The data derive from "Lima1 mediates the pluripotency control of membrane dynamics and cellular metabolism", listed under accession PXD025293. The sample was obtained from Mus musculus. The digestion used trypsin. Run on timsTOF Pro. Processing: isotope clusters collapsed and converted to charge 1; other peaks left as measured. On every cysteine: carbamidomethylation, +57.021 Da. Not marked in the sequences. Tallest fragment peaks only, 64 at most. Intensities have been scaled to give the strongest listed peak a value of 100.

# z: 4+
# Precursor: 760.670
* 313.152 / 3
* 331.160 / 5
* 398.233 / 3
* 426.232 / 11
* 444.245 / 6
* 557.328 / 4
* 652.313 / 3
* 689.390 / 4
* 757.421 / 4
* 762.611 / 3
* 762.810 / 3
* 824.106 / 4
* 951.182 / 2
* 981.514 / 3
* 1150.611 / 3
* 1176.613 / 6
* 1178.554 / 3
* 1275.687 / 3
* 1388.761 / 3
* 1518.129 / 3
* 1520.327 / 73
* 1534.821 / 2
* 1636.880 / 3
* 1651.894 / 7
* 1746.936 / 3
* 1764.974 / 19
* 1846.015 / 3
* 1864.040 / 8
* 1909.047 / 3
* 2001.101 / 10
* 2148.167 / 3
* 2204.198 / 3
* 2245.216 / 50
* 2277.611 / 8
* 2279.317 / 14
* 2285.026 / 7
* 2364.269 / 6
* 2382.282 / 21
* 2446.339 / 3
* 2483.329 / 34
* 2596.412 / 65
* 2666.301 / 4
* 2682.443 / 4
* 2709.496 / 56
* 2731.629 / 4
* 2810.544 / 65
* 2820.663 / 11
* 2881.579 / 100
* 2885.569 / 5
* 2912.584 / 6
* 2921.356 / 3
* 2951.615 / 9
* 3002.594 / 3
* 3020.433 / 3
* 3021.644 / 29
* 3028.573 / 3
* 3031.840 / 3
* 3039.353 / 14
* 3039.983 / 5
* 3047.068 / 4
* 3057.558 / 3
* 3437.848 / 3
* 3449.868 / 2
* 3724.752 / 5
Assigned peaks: 689.390 is y6; 1651.894 is y14; 1764.974 is y15; 1864.040 is y16; 2001.101 is y17; 2148.167 is y18; 2245.216 is y19; 2382.282 is y20; 2483.329 is y21; 2596.412 is y22; 2709.496 is y23; 2810.544 is y24; 2881.579 is y25; 331.160 is b4; 444.245 is b5; 557.328 is b6; 1176.613 is b11; 1275.687 is b12; 1388.761 is b13; 1846.015 is b17; 2204.198 is b20; 2364.269 is y20-H2O; 313.152 is b4-H2O; 426.232 is b5-H2O; 2446.339 is b22-H2O; 1520.327 is precursor 2+
Leading candidate: SAATLITHPFHVITLRSMVQFIGRESK [high]
Formula: C137H223N39O37S; Calculated monoisotopic mass: 3038.6488 Da; Matched intensity: 74%; Bonds covered: 15 of 26; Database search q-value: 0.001; From protein: Mitochondrial carrier homolog 2 (Mtch2, Q791V5); Residues: 132-158; Organism: Mus musculus; Neutral mass: 3038.651 Da